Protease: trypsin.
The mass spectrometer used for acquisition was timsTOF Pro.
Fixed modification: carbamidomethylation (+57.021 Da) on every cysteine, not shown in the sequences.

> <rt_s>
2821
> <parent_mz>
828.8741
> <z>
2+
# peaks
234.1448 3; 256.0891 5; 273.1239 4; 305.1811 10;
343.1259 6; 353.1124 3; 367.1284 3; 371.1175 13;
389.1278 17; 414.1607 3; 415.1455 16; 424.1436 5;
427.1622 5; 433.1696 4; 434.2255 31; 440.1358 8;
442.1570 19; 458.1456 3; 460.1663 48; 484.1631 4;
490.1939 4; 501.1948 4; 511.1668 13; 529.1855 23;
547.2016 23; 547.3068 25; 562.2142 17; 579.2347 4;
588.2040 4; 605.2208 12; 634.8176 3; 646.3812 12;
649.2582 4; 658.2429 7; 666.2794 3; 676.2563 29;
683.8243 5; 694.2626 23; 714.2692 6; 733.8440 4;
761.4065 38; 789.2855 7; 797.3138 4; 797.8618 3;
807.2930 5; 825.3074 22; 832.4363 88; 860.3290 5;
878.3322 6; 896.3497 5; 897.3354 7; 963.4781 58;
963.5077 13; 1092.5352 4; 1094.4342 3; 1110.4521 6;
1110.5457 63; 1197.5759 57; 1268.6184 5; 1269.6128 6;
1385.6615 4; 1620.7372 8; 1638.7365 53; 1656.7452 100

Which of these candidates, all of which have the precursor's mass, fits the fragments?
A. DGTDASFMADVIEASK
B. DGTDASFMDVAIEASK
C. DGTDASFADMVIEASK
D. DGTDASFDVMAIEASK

Final answer: A, DGTDASFMADVIEASK. Matched b and y fragment ions: 19 for A, 16 for B, 15 for C and 14 for D.

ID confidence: 99%
Assigned peaks: 1656.7452: precursor, 832.4363: y8, 1110.5457: y10, 963.4781: y9, 1197.5759: y11, 460.1663: b5, 761.4065: y7, 434.2255: y4, 676.2563: b7-H2O, 547.3068: y5, 529.1855: b6-H2O, 694.2626: b7, 547.2016: b6, 825.3074: b8, 442.1570: b5-H2O, 389.1278: b4, 371.1175: b4-H2O, 646.3812: y6, 305.1811: y3, 878.3322: b9-H2O, 1110.4521: b11, 1269.6128: y12 M+1, 896.3497: b9, 1268.6184: y12, 256.0891: b3-H2O, 807.2930: b8-H2O, 683.8243: y13-NH3 2+, 797.3138: a8, 1092.5352: y10-H2O, 733.8440: y14-H2O 2+, 234.1448: y2, 634.8176: y12 2+